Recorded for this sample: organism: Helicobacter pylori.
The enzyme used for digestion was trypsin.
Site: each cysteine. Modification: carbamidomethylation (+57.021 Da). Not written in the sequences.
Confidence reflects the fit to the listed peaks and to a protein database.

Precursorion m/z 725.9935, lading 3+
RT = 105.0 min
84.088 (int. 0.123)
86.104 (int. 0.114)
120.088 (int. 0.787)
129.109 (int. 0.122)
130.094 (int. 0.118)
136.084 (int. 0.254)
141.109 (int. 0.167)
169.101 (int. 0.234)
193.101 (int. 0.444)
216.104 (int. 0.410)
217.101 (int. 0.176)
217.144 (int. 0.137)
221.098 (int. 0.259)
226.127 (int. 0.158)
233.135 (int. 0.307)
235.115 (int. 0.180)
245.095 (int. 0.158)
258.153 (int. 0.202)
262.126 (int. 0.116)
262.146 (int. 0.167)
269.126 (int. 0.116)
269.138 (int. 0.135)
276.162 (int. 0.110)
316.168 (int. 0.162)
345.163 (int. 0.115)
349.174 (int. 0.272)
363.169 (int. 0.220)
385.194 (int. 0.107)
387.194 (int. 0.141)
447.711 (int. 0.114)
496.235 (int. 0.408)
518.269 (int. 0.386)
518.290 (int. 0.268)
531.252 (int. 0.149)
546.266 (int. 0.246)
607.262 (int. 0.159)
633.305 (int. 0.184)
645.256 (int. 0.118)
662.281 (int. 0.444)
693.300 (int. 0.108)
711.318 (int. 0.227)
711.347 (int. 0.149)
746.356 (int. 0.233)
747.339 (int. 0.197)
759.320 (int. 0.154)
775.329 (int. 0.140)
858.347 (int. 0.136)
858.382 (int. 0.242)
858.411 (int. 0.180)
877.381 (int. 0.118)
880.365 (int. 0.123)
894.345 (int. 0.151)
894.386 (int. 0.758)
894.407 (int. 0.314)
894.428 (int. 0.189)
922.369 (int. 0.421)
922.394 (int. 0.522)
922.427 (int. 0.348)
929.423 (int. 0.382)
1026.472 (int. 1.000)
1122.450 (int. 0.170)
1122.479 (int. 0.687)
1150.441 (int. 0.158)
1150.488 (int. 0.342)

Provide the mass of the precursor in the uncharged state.
The value is 2174.959 Da, the product of (m/z − 1.00728) and 3.

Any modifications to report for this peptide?
None to report.

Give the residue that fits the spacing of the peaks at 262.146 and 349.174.
A gap of 87.028 fits serine (S), residue mass 87.032.

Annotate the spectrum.
262.146 y(2)
349.174 y(3)
496.235 y(4)
711.318 y(6)
858.411 y(7)
929.423 y(8)
1026.472 y(9)
262.126 b(2)
662.281 b(5)
759.320 b(6)
922.394 b(7)
1150.488 b(9)
607.262 y(5)-17
693.300 y(6)-18
245.095 b(2)-17
645.256 b(5)-17
894.407 a(7)
1122.479 a(9)
316.168 PAF internal
531.252 PAFSQ internal
546.266 ERPY internal
129.109 imm R

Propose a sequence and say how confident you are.
- FNDERPYPMPAFSQFSDK	99%

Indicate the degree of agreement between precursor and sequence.
The calculated m/z comes out at 725.9983, for an error of -6.6 ppm.

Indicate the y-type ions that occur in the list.
y2, y3, y4, y6, y7, y8 and y9.

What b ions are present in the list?
b2, b5, b6, b7 and b9.

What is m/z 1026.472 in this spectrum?
m/z 1026.472 is assigned as y(9), that is, the last 9 residues (PAFSQFSDK), charge 1+.